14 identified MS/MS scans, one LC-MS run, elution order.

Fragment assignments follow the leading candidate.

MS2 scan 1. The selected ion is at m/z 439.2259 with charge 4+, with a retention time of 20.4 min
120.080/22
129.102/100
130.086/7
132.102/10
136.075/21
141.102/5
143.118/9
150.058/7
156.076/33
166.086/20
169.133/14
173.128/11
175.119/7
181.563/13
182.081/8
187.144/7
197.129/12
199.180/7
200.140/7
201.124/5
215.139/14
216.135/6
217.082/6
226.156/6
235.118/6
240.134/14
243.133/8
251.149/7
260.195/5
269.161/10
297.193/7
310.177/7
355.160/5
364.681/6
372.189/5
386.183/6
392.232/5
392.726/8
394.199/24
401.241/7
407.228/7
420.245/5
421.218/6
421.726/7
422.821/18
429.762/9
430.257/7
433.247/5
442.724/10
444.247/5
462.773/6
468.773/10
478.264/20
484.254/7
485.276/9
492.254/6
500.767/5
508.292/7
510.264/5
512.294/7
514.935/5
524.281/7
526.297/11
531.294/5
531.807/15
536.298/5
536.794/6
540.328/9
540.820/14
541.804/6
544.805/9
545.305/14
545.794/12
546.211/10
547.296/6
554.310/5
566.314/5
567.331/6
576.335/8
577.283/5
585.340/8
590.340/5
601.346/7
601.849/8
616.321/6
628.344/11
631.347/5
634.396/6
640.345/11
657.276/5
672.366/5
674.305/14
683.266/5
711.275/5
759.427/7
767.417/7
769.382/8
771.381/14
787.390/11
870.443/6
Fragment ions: 156.076 is y1, 394.199 is b6++, 771.381 is y6, 526.297 is y4, 640.345 is y5, 787.390 is b6, 442.724 is b7++, 269.161 is y2, 769.382 is b6-H2O, 484.254 is y8++, 508.292 is y4-H2O, 251.149 is y2-H2O, 870.443 is y7, 492.254 is b8++, 672.366 is b5, 372.189 is b9+++
Top candidate: IKRC(+57.02)NDPVMNEKLH 99%

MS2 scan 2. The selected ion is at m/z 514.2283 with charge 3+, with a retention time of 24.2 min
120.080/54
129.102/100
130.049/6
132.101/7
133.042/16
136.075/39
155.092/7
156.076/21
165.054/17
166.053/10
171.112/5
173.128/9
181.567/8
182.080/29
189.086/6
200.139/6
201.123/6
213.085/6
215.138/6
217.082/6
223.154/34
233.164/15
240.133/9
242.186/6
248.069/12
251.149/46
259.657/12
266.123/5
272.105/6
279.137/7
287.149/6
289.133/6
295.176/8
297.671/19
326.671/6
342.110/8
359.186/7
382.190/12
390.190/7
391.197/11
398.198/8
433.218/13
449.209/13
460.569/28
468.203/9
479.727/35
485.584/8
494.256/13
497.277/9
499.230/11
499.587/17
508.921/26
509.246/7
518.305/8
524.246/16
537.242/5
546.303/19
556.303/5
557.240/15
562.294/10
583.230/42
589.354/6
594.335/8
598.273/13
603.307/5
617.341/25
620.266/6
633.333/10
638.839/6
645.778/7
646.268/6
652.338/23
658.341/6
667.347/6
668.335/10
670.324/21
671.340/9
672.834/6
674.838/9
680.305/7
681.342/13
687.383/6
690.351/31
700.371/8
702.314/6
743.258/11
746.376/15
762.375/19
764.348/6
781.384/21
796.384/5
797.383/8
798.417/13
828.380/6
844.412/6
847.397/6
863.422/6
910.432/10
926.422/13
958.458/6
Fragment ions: 251.149 is b2, 583.230 is b5, 136.075 is Y immonium, 479.727 is y7++, 223.154 is a2, 182.080 is y1, 670.324 is y5, 781.384 is y6-NH3, 133.042 is C(cam) immonium, 557.240 is y4, 798.417 is y6, 391.197 is y6-NH3++, 743.258 is b6, 468.203 is b4, 342.110 is y2, 680.305 is b11++, 645.778 is y10++, 702.314 is y11++, 958.458 is y7, 537.242 is y8++
Top candidate: HLGC(+57.02)N(+0.98)C(+57.02)KIKSC(+57.02)Y 99%

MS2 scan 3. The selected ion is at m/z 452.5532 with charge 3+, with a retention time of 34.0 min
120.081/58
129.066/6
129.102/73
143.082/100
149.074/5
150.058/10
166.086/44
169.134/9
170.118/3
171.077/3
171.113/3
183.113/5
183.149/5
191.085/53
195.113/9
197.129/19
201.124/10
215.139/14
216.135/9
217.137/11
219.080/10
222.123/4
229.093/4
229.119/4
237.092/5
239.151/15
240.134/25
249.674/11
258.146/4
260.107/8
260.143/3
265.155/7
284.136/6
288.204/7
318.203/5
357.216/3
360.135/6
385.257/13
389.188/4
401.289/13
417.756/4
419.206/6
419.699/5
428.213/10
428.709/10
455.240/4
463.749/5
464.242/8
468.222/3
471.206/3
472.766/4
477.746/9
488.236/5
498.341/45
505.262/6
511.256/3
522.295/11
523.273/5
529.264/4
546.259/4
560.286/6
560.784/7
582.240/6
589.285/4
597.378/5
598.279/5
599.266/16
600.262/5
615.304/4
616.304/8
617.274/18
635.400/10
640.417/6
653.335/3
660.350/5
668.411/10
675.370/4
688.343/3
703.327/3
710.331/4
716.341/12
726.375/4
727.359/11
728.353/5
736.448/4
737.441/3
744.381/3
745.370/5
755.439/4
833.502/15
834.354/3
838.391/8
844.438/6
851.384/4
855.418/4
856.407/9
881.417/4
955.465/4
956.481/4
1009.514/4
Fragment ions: 120.081 is F immonium, 191.085 is a2, 166.086 is y1, 522.295 is y4, 219.080 is b2, 560.784 is y10-NH3++, 265.155 is y2, 360.135 is internal GGNM, 560.286 is y10-H2O++, 505.262 is y9++, 229.093 is internal GGN, 546.259 is b10++, 229.119 is b4-H2O++, 881.417 is y8, 589.285 is b6, 389.188 is internal MKE, 1009.514 is y9, 703.327 is b7, 653.335 is y5, 834.354 is b8, 357.216 is internal KEV
Top candidate: SMQKGGNMKEVF 95%

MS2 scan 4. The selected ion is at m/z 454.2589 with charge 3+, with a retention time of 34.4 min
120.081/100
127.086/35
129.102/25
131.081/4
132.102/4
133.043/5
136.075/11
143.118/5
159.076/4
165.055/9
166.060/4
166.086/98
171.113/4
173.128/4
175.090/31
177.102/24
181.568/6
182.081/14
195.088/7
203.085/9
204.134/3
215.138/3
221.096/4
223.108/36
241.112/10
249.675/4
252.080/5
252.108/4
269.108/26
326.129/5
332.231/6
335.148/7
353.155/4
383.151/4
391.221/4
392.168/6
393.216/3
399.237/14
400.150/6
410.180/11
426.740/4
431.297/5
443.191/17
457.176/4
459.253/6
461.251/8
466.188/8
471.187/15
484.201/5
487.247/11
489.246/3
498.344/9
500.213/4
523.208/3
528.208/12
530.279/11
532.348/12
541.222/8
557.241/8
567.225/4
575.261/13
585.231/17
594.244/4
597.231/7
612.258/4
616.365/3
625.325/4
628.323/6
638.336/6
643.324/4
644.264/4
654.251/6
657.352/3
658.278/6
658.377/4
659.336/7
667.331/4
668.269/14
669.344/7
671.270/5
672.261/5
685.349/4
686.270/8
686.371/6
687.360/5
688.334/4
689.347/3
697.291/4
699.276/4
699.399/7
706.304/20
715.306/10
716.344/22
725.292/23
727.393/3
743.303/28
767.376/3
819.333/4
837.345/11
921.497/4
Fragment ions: 127.086 is b2-NH3++, 129.102 is y1-H2O, 716.344 is b6, 399.237 is b3, 532.348 is y5, 530.279 is b4, 332.231 is y3, 431.297 is y4, 204.134 is y2
Top candidate: RLEMEGITVKGK 90%

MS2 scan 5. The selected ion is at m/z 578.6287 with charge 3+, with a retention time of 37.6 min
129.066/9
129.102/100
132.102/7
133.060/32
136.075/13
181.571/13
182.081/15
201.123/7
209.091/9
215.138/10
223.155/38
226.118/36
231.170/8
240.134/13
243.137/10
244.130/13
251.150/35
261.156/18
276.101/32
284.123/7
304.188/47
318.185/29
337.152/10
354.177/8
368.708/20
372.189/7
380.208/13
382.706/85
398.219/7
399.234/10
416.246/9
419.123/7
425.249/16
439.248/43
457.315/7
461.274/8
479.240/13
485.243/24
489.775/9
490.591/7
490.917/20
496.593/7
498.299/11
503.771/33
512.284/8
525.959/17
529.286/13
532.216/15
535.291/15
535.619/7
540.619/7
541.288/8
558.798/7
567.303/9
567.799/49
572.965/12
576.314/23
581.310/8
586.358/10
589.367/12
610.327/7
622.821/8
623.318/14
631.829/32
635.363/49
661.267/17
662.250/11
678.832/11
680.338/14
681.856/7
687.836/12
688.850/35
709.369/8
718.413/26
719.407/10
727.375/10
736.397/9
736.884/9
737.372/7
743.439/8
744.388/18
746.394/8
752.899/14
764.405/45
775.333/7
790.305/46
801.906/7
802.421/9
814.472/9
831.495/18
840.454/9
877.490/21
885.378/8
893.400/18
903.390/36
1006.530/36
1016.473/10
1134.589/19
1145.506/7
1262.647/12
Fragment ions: 790.305 is b7, 903.390 is b8, 133.060 is y1, 718.413 is y6, 831.495 is y7, 261.156 is y2, 661.267 is b6, 532.216 is b5, 244.130 is y2-NH3, 687.836 is b12++, 572.965 is p-NH3+++, 589.367 is y5, 678.832 is b12-H2O++, 1016.473 is b9, 416.246 is y7++, 129.066 is b2, 814.472 is y7-NH3, 736.884 is y12-H2O++, 461.274 is y4, 354.177 is b4-H2O, 885.378 is b8-H2O, 419.123 is internal C(+57.02)EE, 1145.506 is b10, 681.856 is y11++, 372.189 is b4, 737.372 is b13++, 457.315 is internal KTVK
Top candidate: GADKC(+57.02)EELLEKTVKN 99%

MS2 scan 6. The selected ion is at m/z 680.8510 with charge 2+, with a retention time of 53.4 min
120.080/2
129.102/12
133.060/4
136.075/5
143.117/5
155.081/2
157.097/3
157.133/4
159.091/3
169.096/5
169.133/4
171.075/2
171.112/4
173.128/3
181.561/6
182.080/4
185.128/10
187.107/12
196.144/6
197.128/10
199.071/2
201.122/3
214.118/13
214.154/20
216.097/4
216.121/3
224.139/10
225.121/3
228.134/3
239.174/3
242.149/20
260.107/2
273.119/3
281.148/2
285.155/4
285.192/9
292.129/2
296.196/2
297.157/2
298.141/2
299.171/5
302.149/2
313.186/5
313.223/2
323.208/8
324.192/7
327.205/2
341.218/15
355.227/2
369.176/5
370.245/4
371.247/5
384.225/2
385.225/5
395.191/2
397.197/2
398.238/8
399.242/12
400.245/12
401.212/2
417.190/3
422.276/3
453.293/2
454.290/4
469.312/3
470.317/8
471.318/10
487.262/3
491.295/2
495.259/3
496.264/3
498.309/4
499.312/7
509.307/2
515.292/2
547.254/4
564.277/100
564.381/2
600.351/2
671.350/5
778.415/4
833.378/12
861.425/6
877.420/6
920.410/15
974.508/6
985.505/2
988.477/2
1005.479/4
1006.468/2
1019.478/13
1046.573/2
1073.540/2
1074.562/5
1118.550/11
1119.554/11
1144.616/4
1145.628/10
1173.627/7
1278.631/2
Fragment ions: 564.277 is y4, 242.149 is b2, 214.154 is a2, 920.410 is y8, 341.218 is b3, 1019.478 is y9, 833.378 is y7, 187.107 is internal VS, 1119.554 is y10 M+1, 1118.550 is y10, 224.139 is b2-H2O, 323.208 is b3-H2O, 324.192 is b3-NH3, 136.075 is Y immonium, 169.096 is internal VS-H2O, 547.254 is y4-NH3, 182.080 is y1, 778.415 is b8-H2O, 422.276 is b4-H2O, 417.190 is y7++, 225.121 is b2-NH3, 313.223 is a3, 155.081 is internal PG, 509.307 is b5-H2O
Top candidate: QLVVSPGDPREY with an M+1 precursor 99%

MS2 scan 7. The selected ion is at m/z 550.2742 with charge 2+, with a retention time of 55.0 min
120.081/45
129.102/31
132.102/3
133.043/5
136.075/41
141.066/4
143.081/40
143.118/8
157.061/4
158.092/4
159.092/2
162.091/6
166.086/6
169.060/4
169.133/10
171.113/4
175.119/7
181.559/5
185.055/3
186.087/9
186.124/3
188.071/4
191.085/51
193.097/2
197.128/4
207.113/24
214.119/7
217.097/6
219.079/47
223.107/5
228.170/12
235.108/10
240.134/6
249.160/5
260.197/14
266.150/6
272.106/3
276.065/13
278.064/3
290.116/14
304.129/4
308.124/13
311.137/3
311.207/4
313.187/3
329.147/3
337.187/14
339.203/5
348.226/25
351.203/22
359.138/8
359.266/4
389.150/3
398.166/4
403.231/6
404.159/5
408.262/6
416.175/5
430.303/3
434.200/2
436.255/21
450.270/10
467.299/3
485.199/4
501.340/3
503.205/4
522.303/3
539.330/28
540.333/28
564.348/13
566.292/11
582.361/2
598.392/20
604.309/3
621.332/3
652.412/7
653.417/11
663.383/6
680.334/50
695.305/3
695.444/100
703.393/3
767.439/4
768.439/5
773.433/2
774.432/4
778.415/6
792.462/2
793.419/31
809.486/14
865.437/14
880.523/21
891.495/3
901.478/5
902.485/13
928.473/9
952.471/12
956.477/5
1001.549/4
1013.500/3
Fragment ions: 120.081 is F immonium, 207.113 is a2, 351.203 is y3, 865.437 is y9, 952.471 is y10, 235.108 is b2, 450.270 is y4, 166.086 is y1, 778.415 is y8, 217.097 is b2-H2O, 663.383 is y7, 223.107 is y2, 304.129 is b3-H2O
Top candidate: FSSN(+0.98)GGVVKGF 99%

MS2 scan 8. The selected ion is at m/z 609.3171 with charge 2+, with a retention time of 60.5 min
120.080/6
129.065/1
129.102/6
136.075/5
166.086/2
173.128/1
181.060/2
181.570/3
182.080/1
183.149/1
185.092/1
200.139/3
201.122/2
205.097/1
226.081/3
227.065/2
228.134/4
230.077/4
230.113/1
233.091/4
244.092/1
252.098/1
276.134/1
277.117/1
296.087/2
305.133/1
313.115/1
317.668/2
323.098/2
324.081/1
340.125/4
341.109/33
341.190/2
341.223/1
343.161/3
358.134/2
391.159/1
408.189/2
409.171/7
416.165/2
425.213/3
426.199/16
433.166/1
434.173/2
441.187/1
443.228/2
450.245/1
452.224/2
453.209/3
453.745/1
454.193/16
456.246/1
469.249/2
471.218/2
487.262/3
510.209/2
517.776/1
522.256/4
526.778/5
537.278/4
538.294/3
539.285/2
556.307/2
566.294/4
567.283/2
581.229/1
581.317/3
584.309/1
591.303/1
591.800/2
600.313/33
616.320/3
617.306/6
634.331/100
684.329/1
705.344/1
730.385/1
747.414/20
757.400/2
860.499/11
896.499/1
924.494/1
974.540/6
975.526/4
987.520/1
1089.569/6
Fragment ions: 634.331 is y5, 341.109 is b3-NH3, 600.313 is p-H2O++, 747.414 is y6, 454.193 is b4-NH3, 860.499 is y7, 1089.569 is y9, 974.540 is y8, 617.306 is y5-NH3, 120.080 is F immonium, 526.778 is b9++, 340.125 is b3-H2O, 537.278 is y4, 566.294 is b5-H2O, 228.134 is internal NL, 230.077 is internal N(+0.98)N, 453.209 is b4-H2O, 343.161 is internal N(+0.98)NL, 200.139 is internal NL-CO, 616.320 is y5-H2O, 226.081 is b2-H2O, 358.134 is b3, 166.086 is y1, 227.065 is b2-NH3, 469.249 is internal PSRQ, 317.668 is y5++, 567.283 is b5-NH3, 471.218 is b4, 556.307 is a5, 277.117 is y2-NH3, 730.385 is y6-NH3, 453.745 is b8-H2O++, 924.494 is b8, 450.245 is y3, 517.776 is b9-H2O++, 276.134 is y2-H2O, 244.092 is b2, 896.499 is a8, 456.246 is internal N(+0.98)NLL, 584.309 is b5, 185.092 is internal PS
Top candidate: QN(+0.98)NLLPSRQF 98%

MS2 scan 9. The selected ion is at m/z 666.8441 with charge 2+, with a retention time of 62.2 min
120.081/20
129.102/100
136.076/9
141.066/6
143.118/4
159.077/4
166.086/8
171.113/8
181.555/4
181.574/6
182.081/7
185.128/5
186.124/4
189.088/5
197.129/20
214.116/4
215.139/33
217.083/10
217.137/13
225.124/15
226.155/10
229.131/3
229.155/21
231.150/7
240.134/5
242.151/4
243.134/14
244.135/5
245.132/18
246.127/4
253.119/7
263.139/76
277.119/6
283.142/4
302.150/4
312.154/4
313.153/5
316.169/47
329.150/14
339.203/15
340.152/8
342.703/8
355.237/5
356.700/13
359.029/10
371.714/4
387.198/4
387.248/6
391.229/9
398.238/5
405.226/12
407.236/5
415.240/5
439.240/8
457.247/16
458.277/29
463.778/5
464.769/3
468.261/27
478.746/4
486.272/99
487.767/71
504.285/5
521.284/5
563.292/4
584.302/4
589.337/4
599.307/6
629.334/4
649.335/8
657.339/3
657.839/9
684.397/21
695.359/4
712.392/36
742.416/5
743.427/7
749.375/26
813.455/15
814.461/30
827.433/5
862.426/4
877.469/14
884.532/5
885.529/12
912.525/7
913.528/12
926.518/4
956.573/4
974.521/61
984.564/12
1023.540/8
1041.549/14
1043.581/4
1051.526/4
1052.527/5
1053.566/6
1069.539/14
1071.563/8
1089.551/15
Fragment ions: 263.139 is y2, 487.767 is y8++, 974.521 is y8, 712.392 is internal PKC(+57.02)RGL, 215.139 is a2, 749.375 is y6, 120.081 is F immonium, 225.124 is b2-H2O, 1089.551 is y9, 243.134 is b2, 877.469 is y7, 1069.539 is b9, 1041.549 is a9, 657.839 is p-NH3++, 166.086 is y1, 439.240 is y7++, 340.152 is b3-H2O, 599.307 is internal PKC(+57.02)RG, 1052.527 is b9-NH3, 1051.526 is b9-H2O, 589.337 is y5, 657.339 is p-H2O++
Top candidate: ELDPKC(+57.02)RGLPF with an M+1 precursor 99%

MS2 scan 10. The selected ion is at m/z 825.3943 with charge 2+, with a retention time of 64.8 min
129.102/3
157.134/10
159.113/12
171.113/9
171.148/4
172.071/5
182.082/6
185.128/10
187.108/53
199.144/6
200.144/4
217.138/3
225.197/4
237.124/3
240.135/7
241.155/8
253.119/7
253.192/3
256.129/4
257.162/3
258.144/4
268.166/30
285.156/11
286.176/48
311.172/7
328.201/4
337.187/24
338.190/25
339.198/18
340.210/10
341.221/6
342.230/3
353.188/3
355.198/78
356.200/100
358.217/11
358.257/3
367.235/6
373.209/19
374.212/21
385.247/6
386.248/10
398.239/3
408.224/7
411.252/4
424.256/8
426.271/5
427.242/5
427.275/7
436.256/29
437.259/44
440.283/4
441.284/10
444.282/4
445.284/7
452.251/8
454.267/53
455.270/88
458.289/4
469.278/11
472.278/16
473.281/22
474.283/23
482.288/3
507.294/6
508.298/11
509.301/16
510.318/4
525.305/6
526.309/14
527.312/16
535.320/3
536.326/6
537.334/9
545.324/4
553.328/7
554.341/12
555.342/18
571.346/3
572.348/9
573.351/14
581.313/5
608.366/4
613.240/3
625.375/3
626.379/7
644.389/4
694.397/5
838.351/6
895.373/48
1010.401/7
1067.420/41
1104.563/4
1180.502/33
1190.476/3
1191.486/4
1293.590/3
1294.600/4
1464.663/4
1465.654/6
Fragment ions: 895.373 is y7, 1067.420 is y9, 1180.502 is y10, 469.278 is b5, 157.134 is a2, 185.128 is b2, 441.284 is a5, 452.251 is b5-NH3, 1010.401 is y8, 838.351 is y6, 182.082 is y1, 1465.654 is y13 M+1, 1464.663 is y13, 1294.600 is y11 M+1, 613.240 is y4, 1293.590 is y11
Top candidate: ALGNIIGDGPQC(+57.02)RDY with an M+1 precursor 90%

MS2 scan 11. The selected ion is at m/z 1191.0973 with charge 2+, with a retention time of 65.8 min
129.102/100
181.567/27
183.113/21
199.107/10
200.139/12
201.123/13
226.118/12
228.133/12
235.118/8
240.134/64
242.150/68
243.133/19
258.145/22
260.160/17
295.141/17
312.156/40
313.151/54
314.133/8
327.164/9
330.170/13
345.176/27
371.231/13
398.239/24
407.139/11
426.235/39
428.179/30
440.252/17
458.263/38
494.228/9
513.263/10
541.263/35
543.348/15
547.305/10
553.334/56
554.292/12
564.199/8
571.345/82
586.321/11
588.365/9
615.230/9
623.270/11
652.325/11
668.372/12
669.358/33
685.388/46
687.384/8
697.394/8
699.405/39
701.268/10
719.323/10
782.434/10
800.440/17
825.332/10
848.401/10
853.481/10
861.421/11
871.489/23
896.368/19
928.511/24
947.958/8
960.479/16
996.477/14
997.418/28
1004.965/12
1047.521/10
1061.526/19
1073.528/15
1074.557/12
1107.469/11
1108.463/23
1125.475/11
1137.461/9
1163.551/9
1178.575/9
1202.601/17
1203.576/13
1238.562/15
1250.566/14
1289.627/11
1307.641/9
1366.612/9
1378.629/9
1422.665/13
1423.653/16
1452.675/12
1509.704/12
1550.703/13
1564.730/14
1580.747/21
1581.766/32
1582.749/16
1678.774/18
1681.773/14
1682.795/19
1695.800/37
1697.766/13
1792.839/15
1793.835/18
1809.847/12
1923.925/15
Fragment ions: 571.345 is b5, 242.150 is y2-H2O, 553.334 is b5-H2O, 313.151 is internal PTN, 685.388 is y6, 312.156 is b3-H2O, 426.235 is internal PTNI, 699.405 is b6, 458.263 is b4, 1695.800 is b15, 428.179 is internal DPTN, 345.176 is internal SEK, 928.511 is y8, 871.489 is b8, 1580.747 is y14, 183.113 is b2-H2O, 243.133 is y2-NH3, 1678.774 is b15-NH3, 1793.835 is b16 M+1, 440.252 is b4-H2O, 800.440 is b7, 1202.601 is b11, 260.160 is y2, 295.141 is internal PTN-H2O, 543.348 is a5, 1073.528 is b10, 1792.839 is b16, 1681.773 is y15, 1422.665 is y12, 330.170 is b3, 201.123 is b2, 371.231 is internal EKL, 1452.675 is b13, 1809.847 is y16, 1074.557 is y9-NH3, 668.372 is y6-NH3, 554.292 is internal PTNIQ, 1509.704 is y13, 1289.627 is b12, 853.481 is b8-H2O, 782.434 is b7-H2O, 848.401 is b15++, 494.228 is internal SYKD, 1307.641 is y11, 327.164 is internal SEK-H2O, 314.133 is internal DPT
Top candidate: ISEKLQTASDESYKDPTNIQL with an M+1 precursor 99%

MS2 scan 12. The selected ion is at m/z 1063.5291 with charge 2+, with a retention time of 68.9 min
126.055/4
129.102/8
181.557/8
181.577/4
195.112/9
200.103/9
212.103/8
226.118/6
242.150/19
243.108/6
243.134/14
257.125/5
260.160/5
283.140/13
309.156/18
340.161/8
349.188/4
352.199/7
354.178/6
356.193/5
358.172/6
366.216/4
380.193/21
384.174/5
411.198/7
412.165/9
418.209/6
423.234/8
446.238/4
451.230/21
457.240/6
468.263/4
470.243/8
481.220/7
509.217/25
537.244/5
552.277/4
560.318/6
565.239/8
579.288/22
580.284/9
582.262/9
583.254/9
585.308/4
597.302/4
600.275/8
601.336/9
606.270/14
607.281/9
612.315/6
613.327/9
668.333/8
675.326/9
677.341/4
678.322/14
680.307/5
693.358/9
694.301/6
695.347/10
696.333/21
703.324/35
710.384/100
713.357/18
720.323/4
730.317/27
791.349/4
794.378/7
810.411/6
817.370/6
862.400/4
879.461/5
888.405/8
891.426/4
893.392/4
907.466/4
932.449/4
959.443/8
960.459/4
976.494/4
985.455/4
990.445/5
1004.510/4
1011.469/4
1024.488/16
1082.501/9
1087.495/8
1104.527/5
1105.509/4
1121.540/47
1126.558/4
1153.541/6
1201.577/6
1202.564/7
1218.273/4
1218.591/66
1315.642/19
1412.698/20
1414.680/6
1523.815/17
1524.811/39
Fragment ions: 710.384 is y7, 1218.591 is y12, 1121.540 is y11, 509.217 is internal PPPGC(+57.02), 579.288 is internal PPNAAQ, 380.193 is internal PPNA, 696.333 is b9-NH3, 451.230 is internal PPNAA, 1412.698 is y14, 242.150 is y2-H2O, 1315.642 is y13, 309.156 is internal PPN, 713.357 is b9, 1024.488 is y10, 243.134 is y2-NH3, 606.270 is internal PPPPGC(+57.02), 283.140 is internal PNA, 695.347 is b9-H2O, 200.103 is internal AGA, 613.327 is y6, 412.165 is internal PPGC(+57.02), 693.358 is y7-NH3, 582.262 is b8-H2O, 340.161 is b5-H2O, 600.275 is b8, 411.198 is b6-H2O, 1201.577 is y12-NH3, 810.411 is b10, 354.178 is internal PNAA, 358.172 is b5, 243.108 is internal AGN, 260.160 is y2, 257.125 is b4, 356.193 is internal AGNI, 349.188 is internal PPPG, 907.466 is b11, 1004.510 is b12, 446.238 is internal PPPPG
Top candidate: GAGATAGNIPPPPPGC(+57.02)PPNAAQL with an M+1 precursor 99%

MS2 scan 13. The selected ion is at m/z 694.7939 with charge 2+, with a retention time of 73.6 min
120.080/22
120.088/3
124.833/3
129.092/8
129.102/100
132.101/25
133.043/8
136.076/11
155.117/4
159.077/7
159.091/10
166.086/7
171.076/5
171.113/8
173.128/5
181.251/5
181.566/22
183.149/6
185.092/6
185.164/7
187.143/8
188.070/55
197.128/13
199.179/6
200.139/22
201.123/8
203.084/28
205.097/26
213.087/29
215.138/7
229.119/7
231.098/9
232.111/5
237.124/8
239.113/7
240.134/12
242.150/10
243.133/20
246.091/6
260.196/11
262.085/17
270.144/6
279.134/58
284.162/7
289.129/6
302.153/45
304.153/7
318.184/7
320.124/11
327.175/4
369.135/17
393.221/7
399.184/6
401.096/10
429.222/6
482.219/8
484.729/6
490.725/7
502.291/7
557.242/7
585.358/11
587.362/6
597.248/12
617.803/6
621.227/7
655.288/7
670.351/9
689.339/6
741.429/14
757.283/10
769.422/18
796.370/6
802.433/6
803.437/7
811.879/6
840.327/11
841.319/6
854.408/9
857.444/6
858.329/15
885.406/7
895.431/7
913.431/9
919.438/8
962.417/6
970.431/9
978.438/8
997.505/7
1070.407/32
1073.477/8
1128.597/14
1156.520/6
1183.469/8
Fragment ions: 1070.407 is b9, 205.097 is y1, 369.135 is b3, 858.329 is b7, 597.248 is b5, 840.327 is b7-H2O, 159.091 is W immonium, 757.283 is b6, 133.043 is a1, 482.219 is b4, 318.184 is y2, 1156.520 is y9
Top candidate: C(+57.02)AHLDC(+57.02)TPDIW with an M+1 precursor 99%

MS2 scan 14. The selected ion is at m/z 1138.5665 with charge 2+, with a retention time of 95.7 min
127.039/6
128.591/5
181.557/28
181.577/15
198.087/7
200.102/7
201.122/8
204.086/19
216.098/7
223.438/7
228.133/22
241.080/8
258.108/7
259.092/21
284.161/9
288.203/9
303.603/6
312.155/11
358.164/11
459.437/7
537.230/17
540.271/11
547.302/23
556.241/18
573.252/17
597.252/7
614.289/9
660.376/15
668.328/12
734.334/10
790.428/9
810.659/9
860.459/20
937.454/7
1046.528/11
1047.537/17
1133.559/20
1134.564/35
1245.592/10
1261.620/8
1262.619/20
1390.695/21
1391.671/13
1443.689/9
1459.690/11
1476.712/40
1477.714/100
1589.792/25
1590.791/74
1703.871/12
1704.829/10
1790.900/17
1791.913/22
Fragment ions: 1477.714 is y13 M+1, 1590.791 is y14 M+1, 1476.712 is y13, 1134.564 is y10 M+1, 1589.792 is y14, 547.302 is y4, 259.092 is b2, 860.459 is y7, 1262.619 is y11 M+1, 1133.559 is y10, 573.252 is b5, 1047.537 is y9 M+1, 668.328 is b6-H2O, 358.164 is b3, 1459.690 is y13-NH3, 1046.528 is y9, 288.203 is y2, 1261.620 is y11, 241.080 is b2-H2O, 258.108 is internal GEA
Top candidate: EEVQSIISQQSGEAEIC(+57.02)VRL with an M+1 precursor 99%

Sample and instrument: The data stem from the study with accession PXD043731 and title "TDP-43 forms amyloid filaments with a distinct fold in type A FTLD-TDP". The analysed material came from Homo sapiens. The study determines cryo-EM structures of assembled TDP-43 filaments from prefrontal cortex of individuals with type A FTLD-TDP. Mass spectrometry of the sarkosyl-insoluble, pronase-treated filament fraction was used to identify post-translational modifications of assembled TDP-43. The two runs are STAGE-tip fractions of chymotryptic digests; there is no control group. Sarkosyl-insoluble, pronase-treated TDP-43 filaments dissolved in HFIP, reduced, alkylated, chymotrypsin-digested, STAGE-tip fractionated; nanoLC C18 (HSS T3) on Orbitrap Eclipse, DDA HCD MS2. The enzyme used for digestion was chymotrypsin. The spectra come from Orbitrap Eclipse, and fragmentation was by HCD.